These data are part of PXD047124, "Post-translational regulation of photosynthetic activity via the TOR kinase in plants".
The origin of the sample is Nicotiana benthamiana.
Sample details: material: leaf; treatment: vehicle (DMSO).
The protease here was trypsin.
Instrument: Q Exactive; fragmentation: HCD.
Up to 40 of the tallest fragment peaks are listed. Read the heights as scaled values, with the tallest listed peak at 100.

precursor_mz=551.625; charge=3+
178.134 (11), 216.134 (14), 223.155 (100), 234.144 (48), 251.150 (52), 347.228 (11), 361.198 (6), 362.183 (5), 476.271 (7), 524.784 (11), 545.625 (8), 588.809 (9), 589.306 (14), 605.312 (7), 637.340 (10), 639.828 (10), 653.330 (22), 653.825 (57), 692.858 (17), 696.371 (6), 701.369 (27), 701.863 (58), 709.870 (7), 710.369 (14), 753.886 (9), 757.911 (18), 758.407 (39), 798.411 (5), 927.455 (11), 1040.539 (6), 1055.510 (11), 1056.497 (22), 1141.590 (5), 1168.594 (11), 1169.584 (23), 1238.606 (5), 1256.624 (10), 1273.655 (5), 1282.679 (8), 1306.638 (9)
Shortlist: {"HIQ(+0.98)LAVRNDEELSK": 0.80, "HIQLAVRN(+0.98)DEELSK": 0.15}
Localization is not certain.
Observed mass: 1651.853 Da
Annotated peaks (best match): 223.155 a2 | 701.863 y12 2+ | 653.825 b11 2+ | 251.150 b2 | 234.144 y2 | 758.407 y13 2+ | 701.369 b12-H2O 2+ | 692.858 y12-H2O 2+ | 589.306 b10 2+ | 710.369 b12 2+ | 216.134 y2-H2O | 524.784 b9 2+ | 347.228 y3 | 637.340 y11 2+ | 1256.624 y11-NH3 | 1306.638 b11 | 753.886 b13 2+ | 545.625 precursor-H2O 3+ | 476.271 y4 | 605.312 y5 | 362.183 b3-H2O | 1273.655 y11